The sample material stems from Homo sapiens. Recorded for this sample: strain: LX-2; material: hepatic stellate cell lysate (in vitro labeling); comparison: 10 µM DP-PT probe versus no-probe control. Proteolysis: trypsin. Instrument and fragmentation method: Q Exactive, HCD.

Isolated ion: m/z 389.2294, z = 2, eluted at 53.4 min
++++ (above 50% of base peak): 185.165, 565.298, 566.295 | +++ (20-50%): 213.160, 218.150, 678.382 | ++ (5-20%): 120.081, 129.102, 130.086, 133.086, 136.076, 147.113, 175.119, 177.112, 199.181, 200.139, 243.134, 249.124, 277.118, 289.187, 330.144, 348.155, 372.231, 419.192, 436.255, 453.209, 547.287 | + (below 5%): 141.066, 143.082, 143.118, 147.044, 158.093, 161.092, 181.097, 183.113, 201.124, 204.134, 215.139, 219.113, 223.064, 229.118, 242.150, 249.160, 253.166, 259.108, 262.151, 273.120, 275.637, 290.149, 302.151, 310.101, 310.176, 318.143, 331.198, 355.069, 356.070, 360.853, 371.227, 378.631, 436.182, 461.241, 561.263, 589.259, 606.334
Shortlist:
1. VIEFAAK - almost certain, 99%
Mods: none | Elemental formula: C37H60N8O10 | Theoretical neutral mass: 776.4432 Da | Mass error: +1.3 ppm | Share of listed intensity explained: 71% | Bonds covered: 6 of 6 | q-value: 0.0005 | Protein: Condensin complex subunit 3 (NCAPG, Q9BPX3) | Protein positions: 68-74
Ions assigned: {"imm(F)": 120.081, "y1-H2O": 129.102, "y1-NH3": 130.086, "internal AA": 143.082, "y1": 147.113, "a2": 185.165, "y2-H2O": 200.139, "y2-NH3": 201.124, "b2": 213.160, "internal IE-CO": 215.139, "y2": 218.150, "internal FA": 219.113, "internal IE": 243.134, "internal EF-CO": 249.124, "internal EF-H2O": 259.108, "internal EF": 277.118, "y3": 289.187, "internal FAA": 290.149, "internal EFA-H2O": 330.144, "internal EFA": 348.155, "internal EFAA": 419.192, "y4": 436.255, "internal IEFA": 461.241, "y5-H2O": 547.287, "y5": 565.298, "y6": 678.382}